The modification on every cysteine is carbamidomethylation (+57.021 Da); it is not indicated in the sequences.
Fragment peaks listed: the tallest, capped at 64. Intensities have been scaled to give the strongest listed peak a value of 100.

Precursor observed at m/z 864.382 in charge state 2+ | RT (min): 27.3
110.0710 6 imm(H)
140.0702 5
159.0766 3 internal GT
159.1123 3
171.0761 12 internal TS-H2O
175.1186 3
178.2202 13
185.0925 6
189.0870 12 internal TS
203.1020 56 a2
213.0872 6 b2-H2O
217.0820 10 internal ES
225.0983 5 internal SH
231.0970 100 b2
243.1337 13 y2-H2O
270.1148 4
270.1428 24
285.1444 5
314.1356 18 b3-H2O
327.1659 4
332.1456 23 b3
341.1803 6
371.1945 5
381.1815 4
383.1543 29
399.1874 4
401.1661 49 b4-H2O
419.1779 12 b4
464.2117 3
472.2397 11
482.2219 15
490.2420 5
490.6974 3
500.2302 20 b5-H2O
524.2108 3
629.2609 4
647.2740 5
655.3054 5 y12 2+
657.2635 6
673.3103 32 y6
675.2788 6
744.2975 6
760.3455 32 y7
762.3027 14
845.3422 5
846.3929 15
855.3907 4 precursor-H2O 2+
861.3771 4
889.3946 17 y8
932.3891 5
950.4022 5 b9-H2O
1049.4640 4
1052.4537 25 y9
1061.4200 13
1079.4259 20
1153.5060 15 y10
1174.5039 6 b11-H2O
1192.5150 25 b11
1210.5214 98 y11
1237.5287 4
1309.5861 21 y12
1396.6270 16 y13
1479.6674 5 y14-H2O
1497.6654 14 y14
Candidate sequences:
1. TETSVGTYESHSTSEL: confident, 99%
Chemical formula: C71H110N18O32; Measured neutral mass: 1726.749 Da; Cleavage: one end was not made by the enzyme; Order not fixed by the main ion series: T1-E2, S12-L16

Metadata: Instrument and fragmentation method: Orbitrap Fusion ETD, HCD. Origin: chemical peptide synthesis.